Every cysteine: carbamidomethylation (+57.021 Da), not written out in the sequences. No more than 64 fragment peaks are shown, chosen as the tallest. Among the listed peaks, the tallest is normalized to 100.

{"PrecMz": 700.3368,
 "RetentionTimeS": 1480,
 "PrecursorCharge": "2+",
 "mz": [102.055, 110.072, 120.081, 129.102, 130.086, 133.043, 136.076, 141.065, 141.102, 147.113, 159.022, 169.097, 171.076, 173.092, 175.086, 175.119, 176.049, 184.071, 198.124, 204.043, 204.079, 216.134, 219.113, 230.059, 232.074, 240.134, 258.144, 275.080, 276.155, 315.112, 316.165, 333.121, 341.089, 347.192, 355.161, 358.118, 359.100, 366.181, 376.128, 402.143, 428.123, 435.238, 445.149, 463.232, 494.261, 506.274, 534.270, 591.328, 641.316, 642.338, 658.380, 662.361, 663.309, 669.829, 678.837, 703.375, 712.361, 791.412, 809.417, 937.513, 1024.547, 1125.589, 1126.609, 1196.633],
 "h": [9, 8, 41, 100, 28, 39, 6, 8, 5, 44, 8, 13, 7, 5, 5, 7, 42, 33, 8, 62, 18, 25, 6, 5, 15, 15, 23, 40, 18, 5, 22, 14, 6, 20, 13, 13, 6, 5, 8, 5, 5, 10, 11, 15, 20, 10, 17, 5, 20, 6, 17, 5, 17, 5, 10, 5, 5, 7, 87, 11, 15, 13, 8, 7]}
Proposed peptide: (+43.01)-CATSKPAFFAEK, 99%
Modifications: carbamylation on the N-terminus
Molecular formula: C62H94N16O19S
Theoretical neutral mass: 1398.6602 Da
Backbone bonds with an ion: 10 of 11
Order not shown by the fragments: A7-F8
Peak labels: 102.055: imm. E, 120.081: imm. F, 129.102: y1-18, 130.086: y1-17, 133.043: imm. C(cam), 141.102: int PA-28, 147.113: y1, 169.097: int PA, 173.092: int AT, 176.049: a1, 198.124: int SK-18, 204.043: b1, 216.134: int SK, 219.113: int AF, 258.144: y2-18, 275.080: b2, 276.155: y2, 316.165: int PAF, 347.192: y3, 358.118: b3-18, 366.181: int AFF, 376.128: b3, 445.149: b4-18, 463.232: int PAFF, 494.261: y4, 534.270: int PAFFA, 663.309: int PAFFAE, 712.361: y6, 791.412: y7-18, 809.417: y7, 937.513: y8, 1024.547: y9, 1125.589: y10, 1196.633: y11

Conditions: The sample originates from Homo sapiens. The sample: material: lung tissue; clinical group: lung squamous cell carcinoma tumor; method: label-free LC-MS/MS, Q Exactive, basic reversed-phase fractionation; fraction: bRPLC fraction 02. Peptides were produced with trypsin as the protease. The peptide ions were fragmented by HCD.